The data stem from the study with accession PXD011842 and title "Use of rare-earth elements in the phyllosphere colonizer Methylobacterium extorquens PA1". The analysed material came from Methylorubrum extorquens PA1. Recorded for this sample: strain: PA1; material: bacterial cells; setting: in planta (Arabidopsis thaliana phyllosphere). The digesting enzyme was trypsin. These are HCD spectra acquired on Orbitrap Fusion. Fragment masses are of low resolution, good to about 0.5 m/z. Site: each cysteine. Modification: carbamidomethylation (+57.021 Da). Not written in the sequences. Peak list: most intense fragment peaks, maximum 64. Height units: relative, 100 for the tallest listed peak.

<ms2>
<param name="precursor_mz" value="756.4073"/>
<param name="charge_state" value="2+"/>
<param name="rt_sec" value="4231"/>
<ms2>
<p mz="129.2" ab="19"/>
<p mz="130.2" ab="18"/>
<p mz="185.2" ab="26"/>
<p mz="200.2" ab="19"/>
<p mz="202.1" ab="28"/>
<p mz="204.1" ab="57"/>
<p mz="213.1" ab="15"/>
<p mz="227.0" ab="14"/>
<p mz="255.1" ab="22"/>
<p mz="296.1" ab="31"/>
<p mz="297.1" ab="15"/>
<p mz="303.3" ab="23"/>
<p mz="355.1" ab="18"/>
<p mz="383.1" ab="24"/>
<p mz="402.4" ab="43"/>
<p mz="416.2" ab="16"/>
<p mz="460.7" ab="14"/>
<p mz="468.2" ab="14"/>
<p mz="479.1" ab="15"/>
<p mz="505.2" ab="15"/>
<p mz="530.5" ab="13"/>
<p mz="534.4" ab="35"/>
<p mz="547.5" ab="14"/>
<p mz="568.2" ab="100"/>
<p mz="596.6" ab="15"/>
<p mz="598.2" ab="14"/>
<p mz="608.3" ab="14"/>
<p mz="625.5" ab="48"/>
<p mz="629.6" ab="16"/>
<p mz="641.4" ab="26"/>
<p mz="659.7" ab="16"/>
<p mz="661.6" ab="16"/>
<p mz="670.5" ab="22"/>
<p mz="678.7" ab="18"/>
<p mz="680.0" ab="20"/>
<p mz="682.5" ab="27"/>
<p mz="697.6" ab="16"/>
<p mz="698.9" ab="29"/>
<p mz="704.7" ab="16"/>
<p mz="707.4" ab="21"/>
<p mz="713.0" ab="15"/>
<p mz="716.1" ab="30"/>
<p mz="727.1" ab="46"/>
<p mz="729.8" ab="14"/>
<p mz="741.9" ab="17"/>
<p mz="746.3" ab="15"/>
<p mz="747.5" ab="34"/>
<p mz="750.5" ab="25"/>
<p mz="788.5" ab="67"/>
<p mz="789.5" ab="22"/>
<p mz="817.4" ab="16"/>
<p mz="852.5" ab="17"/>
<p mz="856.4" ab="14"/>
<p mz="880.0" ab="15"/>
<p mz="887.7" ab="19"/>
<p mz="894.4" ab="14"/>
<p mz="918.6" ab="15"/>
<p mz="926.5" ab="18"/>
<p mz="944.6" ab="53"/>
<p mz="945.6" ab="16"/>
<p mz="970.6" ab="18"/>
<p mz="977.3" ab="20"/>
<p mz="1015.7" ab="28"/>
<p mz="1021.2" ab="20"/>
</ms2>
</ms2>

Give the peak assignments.
y2 +GK 204.1
y3 +V 303.3
y4 +V 402.4
y8 788.5
y9 +V 887.7
y10 +G 944.6
y11 +A 1015.7
b3 +[Gln->pyro-Glu]-QIA 296.1
b4 +S 383.1
b6 +NA 568.2
b7 +G 625.5
y1-H2O 129.2
y7-H2O 641.4
y10-H2O 926.5
b5-H2O 479.1
b7-NH3 608.3
b8-NH3 707.4
a4 355.1
precursor-H2O++ 747.5
y8 M+1 789.5
y10 M+1 945.6

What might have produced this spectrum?
[Gln->pyro-Glu]-QIASNAGVEGSIVVGK, high

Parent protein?
Chaperonin GroEL (groEL, A0A1S1NYT7), residues 453 to 468; the same sequence is also encoded elsewhere (other genes: 1).

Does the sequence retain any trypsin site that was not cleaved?
The peptide contains none.

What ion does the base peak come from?
For m/z 568.2, the assignment is b6: the first 6 residues (QIASNA), charge 1+.

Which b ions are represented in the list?
b3, b4, b6 and b7.